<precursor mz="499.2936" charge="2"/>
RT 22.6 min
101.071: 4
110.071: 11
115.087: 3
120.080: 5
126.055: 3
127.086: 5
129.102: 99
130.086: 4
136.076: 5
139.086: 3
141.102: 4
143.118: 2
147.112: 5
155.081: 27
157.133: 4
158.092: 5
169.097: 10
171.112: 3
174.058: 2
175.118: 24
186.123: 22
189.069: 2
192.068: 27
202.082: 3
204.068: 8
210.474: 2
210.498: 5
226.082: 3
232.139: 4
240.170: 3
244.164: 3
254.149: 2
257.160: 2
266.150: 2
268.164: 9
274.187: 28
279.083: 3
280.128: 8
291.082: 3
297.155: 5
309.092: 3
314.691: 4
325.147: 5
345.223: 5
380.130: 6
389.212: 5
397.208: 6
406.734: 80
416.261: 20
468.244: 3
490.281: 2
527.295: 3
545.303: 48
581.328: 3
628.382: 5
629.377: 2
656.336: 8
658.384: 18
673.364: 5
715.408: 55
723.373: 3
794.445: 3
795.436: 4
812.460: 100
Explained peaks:
- 127.086: int. PG-CO
- 143.118: int. GI-CO
- 155.081: int. PG
- 158.092: y1-NH3
- 169.097: b2-NH3
- 171.112: int. GI
- 175.118: y1
- 186.123: b2
- 232.139: y2
- 266.150: b3-NH3
- 268.164: int. PGI
- 345.223: y3
- 397.208: int. PGIE
- 406.734: y8++
- 416.261: y4
- 468.244: int. PGIEA
- 490.281: prec-H2O++
- 527.295: y5-H2O
- 545.303: y5
- 581.328: int. PGIEAL
- 658.384: y6
- 715.408: y7
- 794.445: y8-H2O
- 795.436: y8-NH3
- 812.460: y8
Peptide candidates:
  GKPGIEALGR, high
Chemical formula: C43H76N14O13
Calculated mass: 996.5716 Da
Intensity explained: 60%
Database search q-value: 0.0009
Neutral mass: 996.573 Da
Stretches of unproven order: G1-K2

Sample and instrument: Digested with trypsin. MS/MS acquired on Q Exactive HF.